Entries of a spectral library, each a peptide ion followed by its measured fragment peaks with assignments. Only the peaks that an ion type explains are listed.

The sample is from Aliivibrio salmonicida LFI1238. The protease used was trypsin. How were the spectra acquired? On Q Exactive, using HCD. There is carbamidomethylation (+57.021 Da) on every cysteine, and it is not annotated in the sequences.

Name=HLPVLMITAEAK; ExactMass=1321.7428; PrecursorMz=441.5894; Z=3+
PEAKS
> moz=102.055, height=8, assignment=E immonium
> moz=104.053, height=85, assignment=M immonium
> moz=110.072, height=42, assignment=H immonium
> moz=129.102, height=55, assignment=y1-H2O
> moz=130.086, height=25, assignment=y1-NH3
> moz=145.097, height=13, assignment=int. TA-CO
> moz=147.113, height=46, assignment=y1
> moz=169.134, height=10, assignment=int. PV-CO
> moz=173.092, height=20, assignment=int. TA
> moz=183.149, height=9, assignment=int. LP-CO
> moz=197.128, height=28, assignment=int. PV
> moz=200.139, height=7, assignment=y2-H2O
> moz=201.087, height=11, assignment=int. AE
> moz=201.123, height=4, assignment=y2-NH3
> moz=211.144, height=10, assignment=int. LP
> moz=215.139, height=21, assignment=int. IT
> moz=217.137, height=21, assignment=int. LM-CO
> moz=218.150, height=45, assignment=y2
> moz=223.155, height=41, assignment=a2
> moz=245.132, height=4, assignment=int. LM
> moz=251.150, height=100, assignment=b2
> moz=272.124, height=5, assignment=int. AEA
> moz=302.134, height=16, assignment=int. TAE
> moz=310.212, height=17, assignment=int. LPV
> moz=329.182, height=17, assignment=y3-H2O
> moz=347.193, height=11, assignment=y3
> moz=373.172, height=10, assignment=int. TAEA
> moz=418.229, height=19, assignment=y4
> moz=419.276, height=6, assignment=a4
> moz=447.271, height=52, assignment=b4
> moz=519.277, height=57, assignment=y5
> moz=532.360, height=9, assignment=a5
> moz=560.355, height=50, assignment=b5
> moz=632.361, height=32, assignment=y6
> moz=663.401, height=5, assignment=a6
> moz=691.395, height=19, assignment=b6
> moz=763.401, height=10, assignment=y7
Match confidence: almost certain

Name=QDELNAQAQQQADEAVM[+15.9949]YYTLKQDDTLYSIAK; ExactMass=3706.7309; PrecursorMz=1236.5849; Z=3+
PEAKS
> moz=257.124, height=14, assignment=int. QQ
> moz=299.171, height=12, assignment=int. LNA
> moz=314.146, height=19, assignment=int. NAQ
> moz=316.114, height=17, assignment=int. ADE
> moz=328.162, height=17, assignment=int. QAQ
> moz=331.234, height=15, assignment=y3
> moz=355.125, height=33, assignment=b3-H2O
> moz=356.108, height=49, assignment=b3-NH3
> moz=373.135, height=83, assignment=b3
> moz=385.183, height=13, assignment=int. QQQ
> moz=418.266, height=51, assignment=y4
> moz=456.220, height=11, assignment=int. QAQQ
> moz=468.209, height=26, assignment=b4-H2O
> moz=469.191, height=30, assignment=b4-NH3
> moz=486.220, height=22, assignment=b4
> moz=581.330, height=31, assignment=y5
> moz=582.252, height=19, assignment=b5-H2O
> moz=583.235, height=34, assignment=b5-NH3
> moz=600.262, height=12, assignment=b5
> moz=653.289, height=20, assignment=b6-H2O
> moz=654.272, height=100, assignment=b6-NH3
> moz=671.299, height=18, assignment=b6
> moz=694.413, height=10, assignment=y6
> moz=781.348, height=14, assignment=b7-H2O
> moz=782.334, height=16, assignment=b7-NH3
> moz=795.461, height=33, assignment=y7
> moz=852.384, height=10, assignment=b8-H2O
> moz=853.369, height=31, assignment=b8-NH3
> moz=870.396, height=10, assignment=b8
> moz=910.487, height=23, assignment=y8
> moz=1025.517, height=18, assignment=y9
> moz=1153.574, height=32, assignment=y10
> moz=1227.591, height=11, assignment=y21²⁺
> moz=1281.670, height=34, assignment=y11
> moz=1347.140, height=14, assignment=y23-NH3²⁺
> moz=1394.757, height=17, assignment=y12
> moz=1411.170, height=14, assignment=y24-NH3²⁺
> moz=1423.198, height=12, assignment=y25-CH4SO²⁺
> moz=1455.198, height=16, assignment=y25²⁺
> moz=1495.801, height=30, assignment=y13
> moz=1510.718, height=11, assignment=y26-NH3²⁺
> moz=1658.864, height=22, assignment=y14
> moz=1821.927, height=16, assignment=y15
> moz=1904.962, height=17, assignment=y16-CH4SO
> moz=1968.965, height=12, assignment=y16
Match confidence: almost certain